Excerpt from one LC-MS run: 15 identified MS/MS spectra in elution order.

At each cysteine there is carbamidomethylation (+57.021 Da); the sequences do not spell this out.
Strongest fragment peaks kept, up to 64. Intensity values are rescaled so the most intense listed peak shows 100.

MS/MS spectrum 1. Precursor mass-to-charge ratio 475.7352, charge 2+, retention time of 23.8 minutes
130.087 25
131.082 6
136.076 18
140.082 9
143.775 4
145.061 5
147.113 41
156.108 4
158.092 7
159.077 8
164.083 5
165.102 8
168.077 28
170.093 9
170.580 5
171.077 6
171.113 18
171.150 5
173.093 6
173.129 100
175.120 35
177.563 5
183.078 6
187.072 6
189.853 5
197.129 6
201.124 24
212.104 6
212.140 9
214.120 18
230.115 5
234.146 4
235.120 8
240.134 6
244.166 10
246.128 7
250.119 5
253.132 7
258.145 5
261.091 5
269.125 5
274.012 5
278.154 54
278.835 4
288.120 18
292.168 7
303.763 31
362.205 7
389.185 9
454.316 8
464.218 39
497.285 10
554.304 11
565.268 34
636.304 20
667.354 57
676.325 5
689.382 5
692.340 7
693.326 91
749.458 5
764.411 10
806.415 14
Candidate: GSLGATGEMK [0.99]
Precursor mass error: +2.1 ppm
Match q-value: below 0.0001
Source protein: AHNAK nucleoprotein (AHNAK, A0A3Q2HJF2)
Order not shown by the fragments: G1-S2, G7-E8
What each peak is: 130.087 (y1-NH3); 145.061 (b2); 147.113 (y1); 212.104 (GAT-H2O internal); 230.115 (GAT internal); 240.134 (b3-H2O); 258.145 (b3); 278.154 (y2); 288.120 (TGE internal); 389.185 (y3-H2O); 464.218 (y4); 565.268 (y5); 636.304 (y6); 693.326 (y7); 806.415 (y8)

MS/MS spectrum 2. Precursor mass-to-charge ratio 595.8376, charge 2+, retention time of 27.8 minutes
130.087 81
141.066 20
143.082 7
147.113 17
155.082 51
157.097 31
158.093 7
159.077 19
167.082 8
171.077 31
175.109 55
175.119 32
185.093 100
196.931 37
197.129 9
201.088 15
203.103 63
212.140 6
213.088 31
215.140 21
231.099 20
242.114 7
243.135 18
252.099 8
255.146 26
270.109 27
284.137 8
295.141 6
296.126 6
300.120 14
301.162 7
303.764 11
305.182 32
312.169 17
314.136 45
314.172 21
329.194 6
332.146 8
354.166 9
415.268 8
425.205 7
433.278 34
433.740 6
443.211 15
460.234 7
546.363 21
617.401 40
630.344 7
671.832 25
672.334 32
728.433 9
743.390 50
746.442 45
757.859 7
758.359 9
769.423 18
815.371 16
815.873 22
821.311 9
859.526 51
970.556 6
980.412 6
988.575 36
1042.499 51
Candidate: TTELEALKGTK [0.99]
Precursor mass error: +4.4 ppm
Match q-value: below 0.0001
Source protein: Neurofilament heavy polypeptide (NEFH, A0A9L0T7X1)
Order not shown by the fragments: G9-T10
What each peak is: 130.087 (y1-NH3); 141.066 (GT-H2O internal); 147.113 (y1); 159.077 (GT internal); 175.109 (a2); 185.093 (b2-H2O); 201.088 (EA internal); 203.103 (b2); 213.088 (TE-H2O internal); 215.140 (EL-CO internal); 231.099 (TE internal); 243.135 (EL internal); 305.182 (y3); 314.136 (b3-H2O); 314.172 (LEA internal); 332.146 (b3); 415.268 (y4-H2O); 433.278 (y4); 443.211 (ELEA internal); 546.363 (y5); 617.401 (y6); 728.433 (y7-H2O); 746.442 (y7); 859.526 (y8); 970.556 (y9-H2O); 988.575 (y9)

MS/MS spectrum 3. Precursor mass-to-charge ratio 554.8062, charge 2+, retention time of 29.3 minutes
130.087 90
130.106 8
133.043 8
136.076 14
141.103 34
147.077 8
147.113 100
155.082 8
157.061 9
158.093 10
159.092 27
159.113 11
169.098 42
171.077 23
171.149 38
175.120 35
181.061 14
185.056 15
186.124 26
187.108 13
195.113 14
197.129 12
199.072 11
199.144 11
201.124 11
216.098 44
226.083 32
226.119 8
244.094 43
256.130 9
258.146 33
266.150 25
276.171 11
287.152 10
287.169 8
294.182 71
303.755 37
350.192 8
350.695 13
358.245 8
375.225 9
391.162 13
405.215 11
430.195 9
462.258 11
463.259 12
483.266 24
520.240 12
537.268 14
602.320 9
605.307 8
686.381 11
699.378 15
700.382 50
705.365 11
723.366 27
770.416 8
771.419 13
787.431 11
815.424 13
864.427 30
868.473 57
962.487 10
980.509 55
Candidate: KGSLSVNEFK [0.99]
Precursor mass error: +4.9 ppm
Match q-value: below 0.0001
Order not shown by the fragments: S3-L4, S5-V6
What each peak is: 130.087 (y1-NH3); 147.113 (y1); 169.098 (b2-NH3); 186.124 (b2); 256.130 (b3-NH3); 258.146 (GSL internal); 276.171 (y2-H2O); 294.182 (y2); 391.162 (NEF internal); 405.215 (y3-H2O); 430.195 (SVNE internal); 520.240 (y4-NH3); 537.268 (y4); 686.381 (b7); 705.365 (y6-H2O); 723.366 (y6); 787.431 (a8); 815.424 (b8); 962.487 (b9); 980.509 (y9)

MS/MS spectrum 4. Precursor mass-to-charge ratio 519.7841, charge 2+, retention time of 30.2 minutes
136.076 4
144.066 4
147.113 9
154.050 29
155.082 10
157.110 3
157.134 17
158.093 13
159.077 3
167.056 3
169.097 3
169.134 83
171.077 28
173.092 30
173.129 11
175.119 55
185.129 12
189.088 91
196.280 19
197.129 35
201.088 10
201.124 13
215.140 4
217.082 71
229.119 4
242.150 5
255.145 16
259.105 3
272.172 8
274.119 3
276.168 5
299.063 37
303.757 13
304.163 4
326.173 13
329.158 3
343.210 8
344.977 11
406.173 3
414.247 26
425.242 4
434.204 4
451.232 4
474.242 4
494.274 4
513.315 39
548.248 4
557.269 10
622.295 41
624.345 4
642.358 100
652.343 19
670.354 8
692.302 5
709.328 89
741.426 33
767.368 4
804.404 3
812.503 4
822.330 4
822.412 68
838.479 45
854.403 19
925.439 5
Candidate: AEPVEVAAPR [0.99]
Precursor mass error: +3.0 ppm
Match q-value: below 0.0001
Source protein: Poly [ADP-ribose] polymerase (PARP1, A0A3Q2HCI1)
Order not shown by the fragments: A1-E2
What each peak is: 157.110 (y1-H2O); 158.093 (y1-NH3); 173.092 (a2); 175.119 (y1); 201.088 (b2); 242.150 (VAA internal); 255.145 (y2-NH3); 272.172 (y2); 326.173 (EPV internal); 343.210 (y3); 414.247 (y4); 425.242 (PVEV internal); 513.315 (y5); 624.345 (y6-H2O); 642.358 (y6); 741.426 (y7); 838.479 (y8)
Likely co-fragmented peptide: SELSGNFER, 2+, precursor 519.75. Ions: 217.082 (b2); 304.163 (y2); 451.232 (y3); 622.295 (y5); 709.328 (y6); 822.412 (y7)

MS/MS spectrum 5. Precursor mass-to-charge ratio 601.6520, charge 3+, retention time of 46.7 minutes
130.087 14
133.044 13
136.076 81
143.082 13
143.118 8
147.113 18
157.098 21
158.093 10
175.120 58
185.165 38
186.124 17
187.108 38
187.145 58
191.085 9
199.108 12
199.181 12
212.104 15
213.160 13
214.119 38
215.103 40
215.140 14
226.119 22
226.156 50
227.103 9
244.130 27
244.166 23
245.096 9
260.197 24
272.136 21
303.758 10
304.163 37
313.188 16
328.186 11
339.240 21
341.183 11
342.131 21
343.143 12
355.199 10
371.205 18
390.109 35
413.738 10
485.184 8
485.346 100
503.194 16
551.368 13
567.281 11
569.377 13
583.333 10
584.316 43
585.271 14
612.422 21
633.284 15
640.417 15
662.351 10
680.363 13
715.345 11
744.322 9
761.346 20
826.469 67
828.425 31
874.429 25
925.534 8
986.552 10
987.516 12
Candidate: VLCGGDLYVPEDPKLK [0.90]
Precursor mass error: +3.2 ppm
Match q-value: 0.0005
Order not shown by the fragments: V1-L2, C3-L7, P10-D12, P13-K14
What each peak is: 130.087 (y1-NH3); 133.044 (imm C(cam)); 136.076 (imm Y); 147.113 (y1); 185.165 (a2); 213.160 (b2); 260.197 (y2); 339.240 (PKL internal); 341.183 (DPK internal); 342.131 (PED internal); 390.109 (CGGD internal); 413.738 (y7++); 485.346 (y4); 567.281 (PEDPK internal); 680.363 (PEDPKL internal); 715.345 (b7); 826.469 (y7); 925.534 (y8)

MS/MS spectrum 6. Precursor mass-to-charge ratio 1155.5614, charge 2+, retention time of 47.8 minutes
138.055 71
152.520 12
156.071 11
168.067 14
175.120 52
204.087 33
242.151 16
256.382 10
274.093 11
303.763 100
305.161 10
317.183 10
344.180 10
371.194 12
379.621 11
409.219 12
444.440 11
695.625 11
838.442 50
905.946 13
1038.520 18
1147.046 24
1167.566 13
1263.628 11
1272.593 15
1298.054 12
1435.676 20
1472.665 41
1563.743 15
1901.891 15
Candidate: LQEEMVQREEAESTLQSFR [0.90]
Precursor mass error: +5.4 ppm
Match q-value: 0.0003
Order not shown by the fragments: L1-Q2, M5-E9, A11-E12, S13-Q16, S17-F18
What each peak is: 175.120 (y1); 242.151 (b2); 305.161 (y2-NH3); 371.194 (b3); 409.219 (y3); 838.442 (y7); 905.946 (y15++); 1038.520 (y9); 1147.046 (prec-NH3++); 1167.566 (y10); 1272.593 (b10); 1435.676 (y12-NH3); 1472.665 (b12); 1563.743 (y13-NH3); 1901.891 (b16)

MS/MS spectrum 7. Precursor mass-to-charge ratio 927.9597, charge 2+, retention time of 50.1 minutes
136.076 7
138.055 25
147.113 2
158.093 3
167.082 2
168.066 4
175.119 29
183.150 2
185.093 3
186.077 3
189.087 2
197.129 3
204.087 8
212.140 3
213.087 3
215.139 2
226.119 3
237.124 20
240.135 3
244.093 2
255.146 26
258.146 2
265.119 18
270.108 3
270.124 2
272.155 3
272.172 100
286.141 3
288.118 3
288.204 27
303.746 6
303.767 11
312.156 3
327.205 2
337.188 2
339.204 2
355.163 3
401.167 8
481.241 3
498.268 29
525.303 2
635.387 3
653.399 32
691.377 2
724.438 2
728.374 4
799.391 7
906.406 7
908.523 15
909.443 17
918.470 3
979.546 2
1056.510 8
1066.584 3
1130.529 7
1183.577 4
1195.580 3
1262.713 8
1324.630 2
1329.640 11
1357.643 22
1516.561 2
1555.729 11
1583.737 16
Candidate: [Acetyl]-AATDLERFPNAEPEPR [0.99]
Precursor mass error: +7.6 ppm
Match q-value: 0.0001
Source protein: Septin 8 (SEPTIN8, A0A3Q2HEY8)
Order not shown by the fragments: A1-A2, L5-R7, P9-E12, P13-E14
What each peak is: 158.093 (y1-NH3); 167.082 (b2-H2O); 175.119 (y1); 185.093 (b2); 255.146 (y2-NH3); 258.146 (a3); 270.108 (ATD-H2O internal); 272.172 (y2); 286.141 (b3); 288.118 (ATD internal); 401.167 (b4); 481.241 (y4-NH3); 498.268 (y4); 799.391 (b7); 909.443 (y8); 1056.510 (y9); 1195.580 (y10-NH3); 1324.630 (y11-NH3); 1329.640 (a12); 1357.643 (b12); 1583.737 (b14)

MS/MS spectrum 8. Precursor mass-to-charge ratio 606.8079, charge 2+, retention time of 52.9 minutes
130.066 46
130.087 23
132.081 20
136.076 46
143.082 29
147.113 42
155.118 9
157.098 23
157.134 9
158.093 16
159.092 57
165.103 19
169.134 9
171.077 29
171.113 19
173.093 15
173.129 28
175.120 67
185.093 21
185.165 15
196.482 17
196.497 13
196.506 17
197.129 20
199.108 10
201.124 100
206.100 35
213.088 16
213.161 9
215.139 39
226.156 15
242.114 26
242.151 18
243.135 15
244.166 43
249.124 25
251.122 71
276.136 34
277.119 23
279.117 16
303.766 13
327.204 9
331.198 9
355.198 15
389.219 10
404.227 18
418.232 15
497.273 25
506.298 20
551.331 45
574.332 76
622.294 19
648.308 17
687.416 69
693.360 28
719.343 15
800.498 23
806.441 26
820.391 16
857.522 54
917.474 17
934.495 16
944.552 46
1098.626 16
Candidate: MFQLFQSSPK [0.99]
Precursor mass error: +0.3 ppm
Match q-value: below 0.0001
Source protein: Transferrin (TF, F6PKE1)
Order not shown by the fragments: M1-F2, F5-Q6
What each peak is: 130.087 (y1-NH3); 147.113 (y1); 226.156 (y2-H2O); 244.166 (y2); 251.122 (a2); 279.117 (b2); 331.198 (y3); 418.232 (y4); 693.360 (y6); 806.441 (y7); 917.474 (y8-NH3); 934.495 (y8)

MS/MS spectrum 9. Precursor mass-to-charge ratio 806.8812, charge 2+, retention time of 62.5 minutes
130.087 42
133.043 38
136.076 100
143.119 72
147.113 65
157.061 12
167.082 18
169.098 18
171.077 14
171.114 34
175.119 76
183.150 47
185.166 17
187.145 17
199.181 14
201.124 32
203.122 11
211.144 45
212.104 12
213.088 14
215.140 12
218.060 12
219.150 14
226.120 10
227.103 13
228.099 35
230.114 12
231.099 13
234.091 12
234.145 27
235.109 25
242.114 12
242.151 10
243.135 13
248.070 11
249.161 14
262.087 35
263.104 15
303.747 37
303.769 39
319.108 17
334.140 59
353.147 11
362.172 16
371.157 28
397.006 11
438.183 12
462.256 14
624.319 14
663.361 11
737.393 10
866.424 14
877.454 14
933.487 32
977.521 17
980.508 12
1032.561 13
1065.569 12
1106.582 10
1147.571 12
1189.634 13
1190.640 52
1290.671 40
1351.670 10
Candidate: TCGFDVTGALEDISK [0.99]
Precursor mass error: +1.7 ppm
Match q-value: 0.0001
Source protein: Aspartate aminotransferase, mitochondrial (GOT2, P08907)
Order not shown by the fragments: T1-C2, T7-E11, D12-I13
What each peak is: 130.087 (y1-NH3); 133.043 (imm C(cam)); 147.113 (y1); 234.091 (a2); 234.145 (y2); 262.087 (b2); 319.108 (b3); 462.256 (y4); 933.487 (y9); 1032.561 (y10); 1147.571 (y11); 1351.670 (y13)

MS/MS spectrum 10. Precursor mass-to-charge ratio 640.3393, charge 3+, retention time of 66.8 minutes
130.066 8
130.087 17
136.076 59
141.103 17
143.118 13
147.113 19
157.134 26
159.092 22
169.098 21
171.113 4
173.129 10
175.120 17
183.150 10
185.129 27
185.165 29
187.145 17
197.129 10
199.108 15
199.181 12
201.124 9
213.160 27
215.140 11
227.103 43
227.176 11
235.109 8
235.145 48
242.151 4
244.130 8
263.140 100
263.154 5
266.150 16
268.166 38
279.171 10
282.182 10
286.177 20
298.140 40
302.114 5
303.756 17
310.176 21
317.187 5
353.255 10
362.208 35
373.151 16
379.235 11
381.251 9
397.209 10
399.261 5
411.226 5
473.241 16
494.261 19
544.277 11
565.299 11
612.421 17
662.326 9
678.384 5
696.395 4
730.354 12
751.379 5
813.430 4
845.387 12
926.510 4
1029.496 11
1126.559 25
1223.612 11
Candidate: LATLPEAPPAIDWAYYK [0.99]
Precursor mass error: +4.4 ppm
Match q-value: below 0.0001
Source protein: ATP synthase peripheral stalk subunit d (ATP5PD, A0A9L0TAI0)
Order not shown by the fragments: L1-A2, P5-A7, P9-I11
What each peak is: 130.087 (y1-NH3); 136.076 (imm Y); 147.113 (y1); 157.134 (a2); 159.092 (imm W); 185.129 (b2); 266.150 (APP internal); 268.166 (b3-H2O); 282.182 (PAI internal); 286.177 (b3); 298.140 (PEA internal); 310.176 (y2); 373.151 (DWA internal); 379.235 (PPAI internal); 381.251 (b4-H2O); 397.209 (PAID internal); 399.261 (b4); 411.226 (LPEA internal); 473.241 (y3); 494.261 (PPAID internal); 544.277 (y4); 678.384 (b7-H2O); 696.395 (b7); 730.354 (y5); 845.387 (y6); 1126.559 (y9); 1223.612 (y10)

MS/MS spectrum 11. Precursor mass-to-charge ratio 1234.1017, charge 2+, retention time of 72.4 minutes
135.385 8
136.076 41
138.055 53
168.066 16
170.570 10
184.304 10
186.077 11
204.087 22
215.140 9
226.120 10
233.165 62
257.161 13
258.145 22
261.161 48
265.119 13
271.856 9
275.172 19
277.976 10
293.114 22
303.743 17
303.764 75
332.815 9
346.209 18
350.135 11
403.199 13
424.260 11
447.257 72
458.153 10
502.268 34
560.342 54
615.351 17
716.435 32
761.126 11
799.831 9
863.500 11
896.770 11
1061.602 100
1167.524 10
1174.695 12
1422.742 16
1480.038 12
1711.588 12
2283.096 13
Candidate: FIYEGSSDFSCLPTFGVITAQK [0.90]
Precursor mass error: +4.5 ppm
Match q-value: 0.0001
Order not shown by the fragments: F1-I2, Y3-C11, P13-T14, G16-V17, Q21-K22
What each peak is: 136.076 (imm Y); 215.140 (IT internal); 233.165 (a2); 257.161 (y2-H2O); 258.145 (y2-NH3); 261.161 (b2); 265.119 (YE-CO internal); 275.172 (y2); 293.114 (YE internal); 346.209 (y3); 350.135 (YEG internal); 403.199 (PTFG internal); 447.257 (y4); 502.268 (PTFGV internal); 560.342 (y5); 615.351 (PTFGVI internal); 716.435 (y7); 863.500 (y8); 1061.602 (y10); 1174.695 (y11)

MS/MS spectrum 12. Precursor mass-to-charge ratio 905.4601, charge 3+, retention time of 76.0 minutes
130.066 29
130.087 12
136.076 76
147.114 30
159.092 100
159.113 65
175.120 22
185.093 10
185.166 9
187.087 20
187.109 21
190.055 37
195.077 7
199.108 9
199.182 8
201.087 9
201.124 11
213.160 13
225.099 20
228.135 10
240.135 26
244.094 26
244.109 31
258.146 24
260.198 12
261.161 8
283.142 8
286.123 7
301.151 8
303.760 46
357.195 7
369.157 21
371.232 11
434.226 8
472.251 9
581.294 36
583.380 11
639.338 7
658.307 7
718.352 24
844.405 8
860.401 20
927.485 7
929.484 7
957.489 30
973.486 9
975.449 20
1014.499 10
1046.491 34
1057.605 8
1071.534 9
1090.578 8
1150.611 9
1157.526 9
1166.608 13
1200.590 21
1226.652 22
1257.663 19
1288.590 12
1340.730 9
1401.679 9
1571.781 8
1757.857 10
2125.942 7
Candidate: SVDGKEDLIWGLLNQAQEHFGTEK [0.99]
Precursor mass error: +8.7 ppm
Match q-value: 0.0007
Order not shown by the fragments: S1-V2, D3-L8, N14-Q15, Q17-E18, G21-E23
What each peak is: 130.066 (y2-NH3++); 130.087 (y1-NH3); 147.114 (y1); 159.092 (imm W); 159.113 (a2); 187.109 (b2); 228.135 (LN internal); 244.109 (WG internal); 258.146 (y2-H2O); 301.151 (DGK internal); 357.195 (IWG internal); 434.226 (y4); 581.294 (y5); 718.352 (y6); 844.405 (b8); 957.489 (b9); 975.449 (y8); 1046.491 (y9); 1157.526 (y10-NH3); 1200.590 (b11); 1288.590 (y11); 1401.679 (y12); 1571.781 (y14); 1757.857 (y15)

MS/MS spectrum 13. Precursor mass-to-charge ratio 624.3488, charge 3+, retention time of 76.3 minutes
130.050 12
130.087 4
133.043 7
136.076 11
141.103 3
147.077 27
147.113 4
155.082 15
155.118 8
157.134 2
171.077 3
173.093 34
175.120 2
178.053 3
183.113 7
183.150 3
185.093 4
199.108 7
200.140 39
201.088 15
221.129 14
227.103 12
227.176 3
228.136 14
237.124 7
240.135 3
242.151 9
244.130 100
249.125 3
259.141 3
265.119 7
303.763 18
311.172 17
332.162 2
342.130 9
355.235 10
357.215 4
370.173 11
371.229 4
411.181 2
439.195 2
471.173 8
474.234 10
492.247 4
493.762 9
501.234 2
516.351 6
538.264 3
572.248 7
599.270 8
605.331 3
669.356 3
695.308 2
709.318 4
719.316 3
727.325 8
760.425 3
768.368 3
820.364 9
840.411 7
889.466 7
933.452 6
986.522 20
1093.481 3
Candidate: NITYLPSGQSVLLQLPQ [0.90]
Precursor mass error: +2.4 ppm
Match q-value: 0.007
Source protein: Prohibitin (PHB1, A0A3Q2H5B0)
Order not shown by the fragments: N1-I2, T3-Y4, P6-Q14
What each peak is: 130.050 (y1-NH3); 136.076 (imm Y); 147.077 (y1); 185.093 (PS internal); 200.140 (a2); 227.103 (y2-NH3); 227.176 (LL internal); 228.136 (b2); 237.124 (TY-CO internal); 242.151 (LQ internal); 244.130 (y2); 265.119 (TY internal); 311.172 (b3-H2O); 355.235 (LLQ internal); 357.215 (y3); 370.173 (PSGQ internal); 474.234 (b4-H2O); 492.247 (b4); 605.331 (b5)

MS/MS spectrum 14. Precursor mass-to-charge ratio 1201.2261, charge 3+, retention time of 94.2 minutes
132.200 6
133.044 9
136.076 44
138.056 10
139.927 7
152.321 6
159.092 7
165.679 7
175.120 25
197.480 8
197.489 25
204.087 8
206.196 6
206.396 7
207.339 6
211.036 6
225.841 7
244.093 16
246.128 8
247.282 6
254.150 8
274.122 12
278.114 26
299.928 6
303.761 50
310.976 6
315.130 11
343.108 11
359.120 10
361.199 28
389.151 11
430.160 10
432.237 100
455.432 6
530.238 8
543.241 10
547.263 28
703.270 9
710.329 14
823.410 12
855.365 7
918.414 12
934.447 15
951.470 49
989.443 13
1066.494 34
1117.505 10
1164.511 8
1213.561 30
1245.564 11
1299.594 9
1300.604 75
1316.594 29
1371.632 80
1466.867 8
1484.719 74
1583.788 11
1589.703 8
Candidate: YNLNFHEAQQACLDQDAVIASFDQLYDAWR [0.99]
Precursor mass error: +5.4 ppm
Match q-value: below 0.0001
Source protein: Hyaluronan and proteoglycan link protein 1 (HAPLN1, Q28381)
Order not shown by the fragments: Y1-N2, L3-E7, C12-L13, D14-A17
What each peak is: 133.044 (imm C(cam)); 136.076 (imm Y); 159.092 (imm W); 175.120 (y1); 244.093 (DQ internal); 246.128 (CL-CO internal); 274.122 (CL internal); 278.114 (b2); 315.130 (QDA internal); 359.120 (DQD internal); 361.199 (y2); 389.151 (CLD internal); 430.160 (DQDA internal); 432.237 (y3); 530.238 (y4-NH3); 547.263 (y4); 710.329 (y5); 823.410 (y6); 918.414 (b7); 934.447 (y7-NH3); 951.470 (y7); 989.443 (b8); 1066.494 (y8); 1117.505 (b9); 1213.561 (y9); 1245.564 (b10); 1299.594 (b11-NH3); 1300.604 (y10); 1316.594 (b11); 1371.632 (y11); 1484.719 (y12); 1583.788 (y13); 1589.703 (b13)

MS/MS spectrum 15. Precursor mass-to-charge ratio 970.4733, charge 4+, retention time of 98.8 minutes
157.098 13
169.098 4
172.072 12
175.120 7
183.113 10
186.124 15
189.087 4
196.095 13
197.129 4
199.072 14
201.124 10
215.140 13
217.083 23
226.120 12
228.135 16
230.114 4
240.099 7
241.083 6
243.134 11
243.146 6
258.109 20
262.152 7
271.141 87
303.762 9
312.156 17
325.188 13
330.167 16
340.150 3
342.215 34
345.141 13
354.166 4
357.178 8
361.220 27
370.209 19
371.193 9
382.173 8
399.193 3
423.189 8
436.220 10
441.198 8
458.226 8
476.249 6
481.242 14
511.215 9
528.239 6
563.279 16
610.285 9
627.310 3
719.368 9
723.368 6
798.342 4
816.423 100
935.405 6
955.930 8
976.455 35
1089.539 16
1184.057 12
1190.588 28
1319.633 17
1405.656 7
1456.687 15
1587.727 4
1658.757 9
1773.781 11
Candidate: VGNVQELSELSEQVLETLHDAMHETLCPGVSDVSR [0.99]
Precursor mass error: +4.6 ppm
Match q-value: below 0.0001
Source protein: Collagen alpha-3(VI) chain (COL6A3, A0A5F5PTP6)
Order not shown by the fragments: V1-G2, Q5-E6, L7-L10, S11-V14, L15-L18, G29-V30
What each peak is: 157.098 (b2); 172.072 (GN internal); 175.120 (y1); 183.113 (LS-H2O internal); 189.087 (SE-CO internal); 197.129 (TL-H2O internal); 199.072 (SE-H2O internal); 201.124 (LS internal); 215.140 (TL internal); 217.083 (SE internal); 228.135 (VQ internal); 230.114 (y4-NH3++); 240.099 (QE-H2O internal); 243.134 (EL internal); 243.146 (a3); 258.109 (QE internal); 262.152 (y2); 271.141 (b3); 312.156 (ELS-H2O internal); 330.167 (ELS internal); 342.215 (a4); 345.141 (SEQ internal); 357.178 (VQE internal); 361.220 (y3); 370.209 (b4); 371.193 (QEL internal); 458.226 (QELS internal); 476.249 (y4); 481.242 (b5-NH3); 563.279 (y5); 610.285 (b6-NH3); 627.310 (b6); 719.368 (y7); 723.368 (b7-NH3); 816.423 (y8); 955.930 (y17++); 976.455 (y9); 1089.539 (y10); 1184.057 (y21++); 1190.588 (y11); 1319.633 (y12); 1405.656 (y25++); 1456.687 (y13); 1587.727 (y14); 1658.757 (y15); 1773.781 (y16)

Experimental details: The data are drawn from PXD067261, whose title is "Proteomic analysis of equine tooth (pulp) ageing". Material from Equus caballus was analysed. Proteolysis: trypsin. The mass spectrometer used for acquisition was Q Exactive HF.